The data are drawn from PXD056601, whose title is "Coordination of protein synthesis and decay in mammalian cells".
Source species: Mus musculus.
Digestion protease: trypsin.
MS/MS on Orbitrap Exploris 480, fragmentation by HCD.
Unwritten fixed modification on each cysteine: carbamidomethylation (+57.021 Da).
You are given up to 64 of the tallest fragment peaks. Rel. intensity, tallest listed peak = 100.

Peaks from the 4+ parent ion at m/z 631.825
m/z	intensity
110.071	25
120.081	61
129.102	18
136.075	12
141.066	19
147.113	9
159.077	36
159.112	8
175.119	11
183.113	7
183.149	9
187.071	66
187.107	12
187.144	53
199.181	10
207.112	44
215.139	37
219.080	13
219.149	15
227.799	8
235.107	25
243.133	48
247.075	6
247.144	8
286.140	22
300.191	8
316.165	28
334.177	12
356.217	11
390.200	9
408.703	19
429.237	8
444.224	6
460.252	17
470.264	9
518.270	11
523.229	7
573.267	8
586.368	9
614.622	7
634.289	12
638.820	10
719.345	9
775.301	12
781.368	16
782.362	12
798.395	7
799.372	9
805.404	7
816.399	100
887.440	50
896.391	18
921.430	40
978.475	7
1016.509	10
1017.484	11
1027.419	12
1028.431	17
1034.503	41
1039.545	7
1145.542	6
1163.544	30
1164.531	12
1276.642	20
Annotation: 147.113 = y1; 921.430 = y15++; 614.622 = y15+++; 1034.503 = y17++; 215.139 = b2; 129.102 = y1-H2O; 799.372 = y13-H2O++; 187.144 = a2; 136.075 = imm Y
Potential peptides: {"TLLELIPELRDNDKVYSCSMK": "highly likely"}
Monoisotopic mass: 2523.2713 Da; Cleavages seen: 4 of 20; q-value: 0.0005; From protein: Leucine-rich PPR motif-containing protein, mitochondrial (Lrpprc, Q6PB66); Stretches of unproven order: T1-L2, L3-E4, P7-M20
Likely also present: GEVFSVLEFAPSNHSFK, charge 3, m/z 632.31; its peaks: 187.071 = b2; 286.140 = b3; 518.270 = y4; 719.345 = y6; 816.399 = y7; 887.440 = y8; 1163.544 = y10